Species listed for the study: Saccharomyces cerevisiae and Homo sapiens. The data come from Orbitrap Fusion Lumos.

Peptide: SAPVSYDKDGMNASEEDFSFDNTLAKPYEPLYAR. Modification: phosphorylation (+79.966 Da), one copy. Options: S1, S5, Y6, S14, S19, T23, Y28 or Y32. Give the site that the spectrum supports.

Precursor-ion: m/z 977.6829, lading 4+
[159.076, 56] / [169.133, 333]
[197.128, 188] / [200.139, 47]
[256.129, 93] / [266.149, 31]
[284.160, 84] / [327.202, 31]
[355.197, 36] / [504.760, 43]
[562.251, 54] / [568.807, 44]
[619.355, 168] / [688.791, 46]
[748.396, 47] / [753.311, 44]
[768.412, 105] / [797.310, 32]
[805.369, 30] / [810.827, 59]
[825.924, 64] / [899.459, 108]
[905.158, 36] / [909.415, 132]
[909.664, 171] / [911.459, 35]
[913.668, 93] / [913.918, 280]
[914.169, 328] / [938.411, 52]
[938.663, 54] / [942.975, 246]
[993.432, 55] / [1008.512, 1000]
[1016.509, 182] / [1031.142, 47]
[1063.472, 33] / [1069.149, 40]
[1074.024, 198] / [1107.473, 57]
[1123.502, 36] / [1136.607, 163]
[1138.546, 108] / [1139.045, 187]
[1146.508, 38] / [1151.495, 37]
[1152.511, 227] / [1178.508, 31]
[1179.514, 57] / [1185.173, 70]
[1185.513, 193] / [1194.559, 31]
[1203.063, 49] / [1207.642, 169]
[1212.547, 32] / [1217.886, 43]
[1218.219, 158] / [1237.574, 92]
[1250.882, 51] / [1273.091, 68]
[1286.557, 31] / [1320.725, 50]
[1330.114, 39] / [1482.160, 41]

The site is S14, and the peptide is written SAPVSYDKDGMNAS[Phospho]EEDFSFDNTLAKPYEPLYAR. Agreement with y16^2+ at 942.975, y17^2+ at 1016.509 and y18^2+ at 1074.024 is found for S14 but not for S19. A fit to y27^3+ at 1063.472, b11 at 1151.495 and y21^2+ at 1286.557 is obtained with S14 and not with Y6. Take y27^3+ at 1063.472, b11 at 1151.495 and y21^2+ at 1286.557: this evidence fits S14 and not S5.

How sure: almost certain, 99%
Fragment assignments: 159.076 [b2]; 169.133 [int. PV-28]; 197.128 [int. PV]; 200.139 [int. AK]; 256.129 [b3]; 266.149 [int. PVS-18]; 284.160 [int. PVS]; 327.202 [a4]; 355.197 [b4]; 504.760 [y8^2+]; 562.251 [int. PVSYD]; 568.807 [y9^2+]; 619.355 [y5]; 748.396 [y6]; 768.412 [y13^2+]; 825.924 [y14^2+]; 899.459 [y15^2+]; 911.459 [y7]; 942.975 [y16^2+]; 1008.512 [y8]; 1016.509 [y17^2+]; 1063.472 [y27^3+]; 1074.024 [y18^2+]; 1123.502 [a11]; 1136.607 [y9]; 1138.546 [y19^2+]; 1139.045 [y19^2+ M+1]; 1151.495 [b11]; 1185.173 [y30^3+]; 1185.513 [y30^3+ M+1]; 1194.559 [y20-17^2+]; 1203.063 [y20^2+]; 1207.642 [y10]; 1237.574 [y21-98^2+]; 1273.091 [y22-98^2+]; 1286.557 [y21^2+]; 1320.725 [y11]; 1330.114 [y23-98^2+]